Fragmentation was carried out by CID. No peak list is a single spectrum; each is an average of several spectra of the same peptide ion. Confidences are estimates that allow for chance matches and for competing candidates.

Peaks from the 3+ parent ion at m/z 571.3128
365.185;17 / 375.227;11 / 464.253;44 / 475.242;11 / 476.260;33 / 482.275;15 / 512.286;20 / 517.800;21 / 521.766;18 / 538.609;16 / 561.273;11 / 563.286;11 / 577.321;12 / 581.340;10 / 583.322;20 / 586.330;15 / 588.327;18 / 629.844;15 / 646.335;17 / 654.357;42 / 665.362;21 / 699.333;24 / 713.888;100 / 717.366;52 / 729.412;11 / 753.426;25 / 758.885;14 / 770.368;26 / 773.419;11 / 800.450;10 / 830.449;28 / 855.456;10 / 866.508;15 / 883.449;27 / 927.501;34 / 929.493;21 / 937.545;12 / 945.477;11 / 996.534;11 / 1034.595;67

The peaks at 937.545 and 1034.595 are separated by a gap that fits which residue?
Observed difference: 97.050. Matching residue: proline (P). Residue mass: 97.053.

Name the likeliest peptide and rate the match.
#1 GDLPASHPALVAAHLSR - very strong

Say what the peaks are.
375.227 is y(3); 476.260 is y(14)^3; 512.286 is y(4); 517.800 is y(10)^2; 561.273 is int(PASHPA); 577.321 is y(11)-18^2; 583.322 is y(5); 586.330 is y(11)^2; 629.844 is y(12)^2; 654.357 is y(6); 665.362 is y(13)^2; 713.888 is y(14)^2; 753.426 is y(7); 866.508 is y(8); 937.545 is y(9); 1034.595 is y(10)